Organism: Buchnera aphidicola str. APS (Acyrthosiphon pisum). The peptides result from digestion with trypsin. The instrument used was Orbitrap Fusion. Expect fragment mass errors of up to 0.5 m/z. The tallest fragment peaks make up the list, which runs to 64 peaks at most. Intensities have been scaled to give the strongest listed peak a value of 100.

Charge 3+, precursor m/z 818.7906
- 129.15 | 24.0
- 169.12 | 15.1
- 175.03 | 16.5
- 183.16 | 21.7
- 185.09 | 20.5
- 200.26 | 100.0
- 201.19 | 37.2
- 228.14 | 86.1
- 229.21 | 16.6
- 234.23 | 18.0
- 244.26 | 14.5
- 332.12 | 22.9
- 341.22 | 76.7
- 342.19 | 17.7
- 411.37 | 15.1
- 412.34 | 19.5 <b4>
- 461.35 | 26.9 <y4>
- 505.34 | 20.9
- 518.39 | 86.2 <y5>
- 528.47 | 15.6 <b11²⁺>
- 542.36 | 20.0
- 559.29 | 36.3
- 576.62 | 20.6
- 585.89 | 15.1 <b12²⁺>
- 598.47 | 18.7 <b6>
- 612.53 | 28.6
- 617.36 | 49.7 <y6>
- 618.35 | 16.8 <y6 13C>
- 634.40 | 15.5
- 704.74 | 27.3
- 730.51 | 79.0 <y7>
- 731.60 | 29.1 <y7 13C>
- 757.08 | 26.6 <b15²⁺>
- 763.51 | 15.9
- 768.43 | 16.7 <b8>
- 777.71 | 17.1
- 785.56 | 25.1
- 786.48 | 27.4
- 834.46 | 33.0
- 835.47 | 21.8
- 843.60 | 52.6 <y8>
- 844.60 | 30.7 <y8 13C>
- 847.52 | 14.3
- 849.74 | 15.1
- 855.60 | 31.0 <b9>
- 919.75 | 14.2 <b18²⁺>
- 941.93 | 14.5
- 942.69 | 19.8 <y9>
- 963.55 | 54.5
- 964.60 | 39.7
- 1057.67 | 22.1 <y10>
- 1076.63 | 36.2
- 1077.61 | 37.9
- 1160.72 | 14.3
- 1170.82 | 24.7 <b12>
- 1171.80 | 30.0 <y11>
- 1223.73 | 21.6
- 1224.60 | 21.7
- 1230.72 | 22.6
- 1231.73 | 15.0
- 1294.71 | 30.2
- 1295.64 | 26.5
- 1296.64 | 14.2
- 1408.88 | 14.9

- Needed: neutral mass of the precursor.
  Subtract 1.00728 from the m/z and multiply the result by 3: 2453.350 Da.

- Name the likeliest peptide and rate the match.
  VALKDAGLSVTDINDVILVGGQTR
Probability correct: 99%

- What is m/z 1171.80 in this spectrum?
  Ion y11 is the peak at m/z 1171.80: the last 11 residues (NDVILVGGQTR), charge 1+.

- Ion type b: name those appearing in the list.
  b4, b6, b8, b9, b11, b12, b15 and b18.